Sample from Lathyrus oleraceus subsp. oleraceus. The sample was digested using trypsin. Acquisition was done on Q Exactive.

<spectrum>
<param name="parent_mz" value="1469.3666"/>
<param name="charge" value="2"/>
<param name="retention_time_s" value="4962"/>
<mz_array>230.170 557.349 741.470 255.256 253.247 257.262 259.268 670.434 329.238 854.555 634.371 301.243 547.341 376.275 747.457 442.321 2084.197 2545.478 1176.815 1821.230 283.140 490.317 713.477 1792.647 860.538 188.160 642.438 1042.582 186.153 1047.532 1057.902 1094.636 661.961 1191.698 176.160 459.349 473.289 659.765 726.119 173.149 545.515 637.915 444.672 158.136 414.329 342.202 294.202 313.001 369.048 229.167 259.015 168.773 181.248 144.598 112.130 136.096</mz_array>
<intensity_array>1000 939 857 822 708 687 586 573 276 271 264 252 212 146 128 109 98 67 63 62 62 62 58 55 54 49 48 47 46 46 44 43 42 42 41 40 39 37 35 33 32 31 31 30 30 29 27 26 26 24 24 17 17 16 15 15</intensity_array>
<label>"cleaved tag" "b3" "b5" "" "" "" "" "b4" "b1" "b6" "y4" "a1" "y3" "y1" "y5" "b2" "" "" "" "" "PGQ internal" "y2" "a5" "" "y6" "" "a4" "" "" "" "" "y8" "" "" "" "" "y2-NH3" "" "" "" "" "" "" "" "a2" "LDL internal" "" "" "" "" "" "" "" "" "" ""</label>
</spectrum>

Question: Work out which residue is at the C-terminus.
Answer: The residue is lysine (K).

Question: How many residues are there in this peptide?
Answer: Length: 23 residues.

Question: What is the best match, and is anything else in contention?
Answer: [+229.1629]-VLDLAIPVNRPGQLQSFLLSGNK[+229.1629] [0.99]

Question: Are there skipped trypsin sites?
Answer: There are none.